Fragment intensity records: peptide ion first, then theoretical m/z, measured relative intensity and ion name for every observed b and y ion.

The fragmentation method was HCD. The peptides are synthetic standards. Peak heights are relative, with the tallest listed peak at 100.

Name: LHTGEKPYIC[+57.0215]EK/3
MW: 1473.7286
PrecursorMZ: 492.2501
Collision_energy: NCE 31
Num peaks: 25
147.113 29 y1
251.150 100 b2
276.155 9 y2
352.198 11 b3
382.208 2 b7^2
405.197 55 y6^2
409.219 3 b4
436.186 35 y3
463.740 5 b8^2
469.244 12 y7^2
533.766 4 y8^2
538.262 10 b5
549.270 27 y4
562.276 16 y9^2
600.298 2 b10^2
612.800 87 y10^2
664.819 5 b11^2
666.357 5 b6
681.330 12 y11^2
712.333 29 y5
809.386 71 y6
926.473 1 b8
937.481 7 y7
1039.557 1 b9
1123.545 2 y9

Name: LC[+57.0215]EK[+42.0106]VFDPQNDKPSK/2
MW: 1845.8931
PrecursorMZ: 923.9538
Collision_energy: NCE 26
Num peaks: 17
274.122 12 b2
331.198 25 y3
403.165 4 b3
459.293 14 y4
573.270 25 b4
672.339 27 b5
722.875 13 y12^2
787.396 5 y13^2
819.407 6 b6
867.412 14 y14^2
913.474 100 y8
934.434 35 b7
1028.501 26 y9
1175.569 47 y10
1274.638 22 y11
1444.743 6 y12
1516.710 7 b12

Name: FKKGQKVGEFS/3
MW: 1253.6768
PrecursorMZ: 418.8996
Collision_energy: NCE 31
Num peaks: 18
106.050 100 y1
231.147 11 b4^2
253.118 23 y2
276.171 24 b2
359.224 6 b6^2
404.266 3 b3
408.758 7 b7^2
437.269 7 b8^2
490.264 11 y9^2
501.790 73 b9^2
554.311 19 y10^2
575.324 34 b10^2
589.346 9 b5
666.346 3 y6
717.441 6 b6
816.509 6 b7
851.426 3 y8
1002.573 5 b9

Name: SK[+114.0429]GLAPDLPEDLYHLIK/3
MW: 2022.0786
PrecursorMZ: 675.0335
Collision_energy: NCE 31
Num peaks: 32
147.113 11 y1
260.197 7 y2
330.177 13 b2
373.281 6 y3
387.199 3 b3
392.203 2 b7^2
393.747 1 y6^2
448.745 1 b8^2
451.261 1 y7^2
500.283 11 b4
510.340 11 y4
515.782 1 y8^2
564.308 100 y9^2
571.320 47 b5
619.307 2 b11^2
620.850 11 y10^2
673.403 11 y5
726.890 27 y12^2
762.409 9 y13^2
783.400 43 b7
786.487 8 y6
818.951 1 y14^2
847.462 6 y15^2
882.452 2 b15^2
896.484 33 b8
901.514 18 y7
938.994 1 b16^2
1030.557 16 y8
1127.609 56 y9
1240.694 2 y10
1355.721 2 y11
1452.773 3 y12

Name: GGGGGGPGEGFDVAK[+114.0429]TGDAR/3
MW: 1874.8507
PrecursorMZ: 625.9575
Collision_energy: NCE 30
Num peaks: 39
115.050 8 b2
172.072 10 b3
175.119 4 y1
229.093 16 b4
246.156 71 y2
286.115 13 b5
343.136 12 b6
361.183 3 y3
381.199 20 y6^2
416.717 21 y7^2
418.204 28 y4
466.251 10 y8^2
497.210 2 b8
519.252 78 y5
523.765 3 y9^2
597.299 3 y10^2
625.810 15 y11^2
683.274 3 b10
690.331 5 y12^2
718.842 10 y13^2
729.834 2 b16^2
758.345 12 b17^2
761.390 38 y6
767.368 100 y14^2
795.879 33 y15^2
824.390 15 y16^2
830.343 4 b11
832.427 49 y7
852.900 5 y17^2
881.411 6 y18^2
931.496 14 y8
945.370 14 b12
1044.438 4 b13
1046.522 15 y9
1115.475 3 b14
1193.591 4 y10
1250.612 10 y11
1379.655 2 y12
1436.676 3 y13

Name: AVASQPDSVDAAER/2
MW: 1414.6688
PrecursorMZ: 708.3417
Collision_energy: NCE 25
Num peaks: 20
171.113 11 b2
175.119 1 y1
242.150 14 b3
304.162 1 y2
329.182 7 b4
375.199 2 y3
446.236 3 y4
457.241 15 b5
480.225 9 y9^2
544.254 3 y10^2
561.263 5 y5
587.770 2 y11^2
623.289 6 y12^2
660.331 2 y6
747.363 4 y7
862.390 3 y8
959.443 100 y9
1087.501 5 y10
1174.533 6 y11
1245.571 4 y12

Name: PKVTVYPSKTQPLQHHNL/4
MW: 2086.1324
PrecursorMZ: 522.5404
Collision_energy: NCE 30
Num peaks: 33
132.102 6 y1
226.155 17 b2
246.145 3 y2
263.173 2 b5^2
325.223 8 b3
344.705 5 b6^2
383.204 13 y3
426.271 4 b4
429.733 7 y7^2
442.919 2 b12^3
467.253 28 y12^3
520.263 13 y4
521.607 7 y13^3
523.300 36 b14^3
525.340 16 b5
588.313 4 y15^3
608.333 7 y10^2
614.672 2 b16^3
615.348 16 b11^2
621.336 7 y16^3
648.321 10 y5
651.849 17 y11^2
652.687 6 b17^3
664.034 13 y17^3
688.403 14 b6
700.376 100 y12^2
761.405 3 y6
781.907 18 y13^2
831.442 7 y14^2
852.975 2 b15^2
858.458 17 y7
881.965 5 y15^2
1087.564 4 y9

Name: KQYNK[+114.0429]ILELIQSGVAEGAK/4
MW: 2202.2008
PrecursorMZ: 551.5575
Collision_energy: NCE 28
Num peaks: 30
147.113 10 y1
218.150 3 y2
257.161 4 b2
275.171 15 y3
287.663 4 y6^2
359.690 5 y8^2
388.706 7 b5^2
404.214 10 y4
420.224 9 b3
423.719 8 y9^2
445.248 8 b6^2
475.251 71 y5
480.261 6 y10^2
501.790 17 b7^2
566.311 40 b8^2
574.320 24 y6
601.325 4 y12^2
622.854 100 b9^2
631.341 47 y7
679.396 32 b10^2
718.373 96 y8
743.425 8 b11^2
776.405 7 b5
815.452 5 b13^2
846.432 25 y9
889.489 12 b6
959.516 6 y10
1002.573 8 b7
1131.616 6 b8
1244.700 5 b9